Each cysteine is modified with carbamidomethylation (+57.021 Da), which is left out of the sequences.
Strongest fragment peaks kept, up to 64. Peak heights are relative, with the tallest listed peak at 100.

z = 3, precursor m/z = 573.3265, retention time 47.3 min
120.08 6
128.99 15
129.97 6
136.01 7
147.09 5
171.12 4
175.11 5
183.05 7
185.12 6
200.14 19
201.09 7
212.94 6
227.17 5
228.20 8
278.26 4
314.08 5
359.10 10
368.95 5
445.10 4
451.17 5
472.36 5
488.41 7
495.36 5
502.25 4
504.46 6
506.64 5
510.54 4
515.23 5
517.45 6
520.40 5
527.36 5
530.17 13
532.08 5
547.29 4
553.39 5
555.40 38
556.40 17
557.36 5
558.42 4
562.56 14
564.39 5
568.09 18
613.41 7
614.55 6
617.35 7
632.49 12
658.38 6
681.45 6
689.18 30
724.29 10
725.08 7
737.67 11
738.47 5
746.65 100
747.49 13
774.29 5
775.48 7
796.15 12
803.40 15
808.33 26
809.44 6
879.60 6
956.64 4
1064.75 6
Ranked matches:
* KAAATGLPEGPAVPVPSR	firm, 99%
PTMs: none
Chemical formula: C76H128N22O23
Precursor mass error: +3.1 ppm
Backbone bonds with an ion: 9 of 17
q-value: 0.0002
Stretches of unproven order: K1-A2, T5-L7, P8-E9, G10-A12, P14-V15, P16-S17
Peak annotations:
y5	555.40
y14++	689.18
b2	200.14
y5 13C	556.40
y15++	724.29
y3	359.10
b7	613.41
b12	1064.75
y9	879.60
y1	175.11
y11++	553.39

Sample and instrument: The digesting enzyme was trypsin. The instrument in this experiment was Orbitrap Eclipse. Fragment masses are of low resolution, good to about 0.5 m/z.